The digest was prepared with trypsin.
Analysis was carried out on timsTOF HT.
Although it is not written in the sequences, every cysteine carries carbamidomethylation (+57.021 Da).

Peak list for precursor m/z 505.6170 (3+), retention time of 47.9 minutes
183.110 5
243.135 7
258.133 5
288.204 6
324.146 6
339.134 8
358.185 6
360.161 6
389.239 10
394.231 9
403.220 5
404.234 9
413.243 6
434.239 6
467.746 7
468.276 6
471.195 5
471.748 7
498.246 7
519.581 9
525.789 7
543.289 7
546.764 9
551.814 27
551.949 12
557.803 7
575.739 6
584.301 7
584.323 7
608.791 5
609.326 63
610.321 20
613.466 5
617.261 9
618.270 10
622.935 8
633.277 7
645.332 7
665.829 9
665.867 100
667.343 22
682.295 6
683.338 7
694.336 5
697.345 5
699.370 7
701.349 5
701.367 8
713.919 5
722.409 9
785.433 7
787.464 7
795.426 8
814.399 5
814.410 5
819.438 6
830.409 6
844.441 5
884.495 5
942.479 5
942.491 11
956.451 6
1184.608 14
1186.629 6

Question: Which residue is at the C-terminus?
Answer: Residue: lysine (K).

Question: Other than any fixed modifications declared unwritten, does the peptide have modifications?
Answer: No, nothing to report.

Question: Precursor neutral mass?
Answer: 1513.829 Da = 3 × (m/z − 1.00728).

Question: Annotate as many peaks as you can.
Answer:
- 389.24: y3 +LEK
- 787.46: y6 +RIE
- 394.23: y6 2+
- 551.81: y9 2+ +SID
- 609.33: y10 2+ +D
- 665.87: y11 2+ +L
- 722.41: y12 2+ +I
- 413.24: b4
- 884.50: b8
- 543.29: y9-NH3 2+
- 434.24: b8-NH3 2+

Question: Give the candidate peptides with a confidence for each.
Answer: AILDSIDRIELEK
Estimated confidence: secure

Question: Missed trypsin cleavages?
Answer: Total missed: 1 (after R8).

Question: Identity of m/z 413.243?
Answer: Peak m/z 413.243 -> b4: the first 4 residues (AILD), charge 1+.